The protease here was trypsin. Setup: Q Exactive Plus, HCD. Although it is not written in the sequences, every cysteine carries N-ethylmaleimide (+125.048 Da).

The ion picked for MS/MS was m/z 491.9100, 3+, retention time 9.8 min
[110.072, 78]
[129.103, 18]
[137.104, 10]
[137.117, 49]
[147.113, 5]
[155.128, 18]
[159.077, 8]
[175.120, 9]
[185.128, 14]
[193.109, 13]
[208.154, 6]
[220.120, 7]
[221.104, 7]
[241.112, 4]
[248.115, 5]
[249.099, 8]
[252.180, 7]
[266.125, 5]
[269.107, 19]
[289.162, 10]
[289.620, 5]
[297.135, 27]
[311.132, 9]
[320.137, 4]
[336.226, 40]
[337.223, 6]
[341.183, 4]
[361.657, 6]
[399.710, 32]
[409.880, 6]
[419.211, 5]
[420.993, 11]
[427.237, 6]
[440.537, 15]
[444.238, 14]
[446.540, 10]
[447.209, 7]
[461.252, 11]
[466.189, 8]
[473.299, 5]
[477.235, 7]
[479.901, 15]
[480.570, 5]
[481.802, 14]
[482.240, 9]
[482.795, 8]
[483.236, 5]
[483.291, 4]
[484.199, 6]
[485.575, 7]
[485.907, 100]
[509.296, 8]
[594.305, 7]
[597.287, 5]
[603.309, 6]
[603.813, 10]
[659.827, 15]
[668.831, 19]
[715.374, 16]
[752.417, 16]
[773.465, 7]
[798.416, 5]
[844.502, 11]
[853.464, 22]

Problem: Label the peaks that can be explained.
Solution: 155.128 = y1 +K(+8.01), 752.417 = y6, 853.464 = y7 +T, 427.237 = y7²⁺, 603.309 = y10²⁺ +NTH, 668.831 = y11²⁺ +M, 269.107 = b2 +HM, 484.199 = b4 +NT, 311.132 = b5²⁺ +H, 361.657 = b6²⁺ +T, 137.117 = y1-H2O, 594.305 = y10-H2O²⁺, 659.827 = y11-H2O²⁺, 466.189 = b4-H2O, 241.112 = a2, 485.907 = parent-H2O³⁺, 110.072 = imm(H)

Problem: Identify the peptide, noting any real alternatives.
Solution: HMNTHTGNR(+10.01)PYK(+8.01) - almost certain

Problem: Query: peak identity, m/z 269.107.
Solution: Ion: b2. m/z: 269.107. Corresponds to the first 2 residues (HM), charge 1+.

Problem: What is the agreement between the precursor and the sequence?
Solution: The mass error is +1.3 ppm, as the calculated m/z is 491.9093.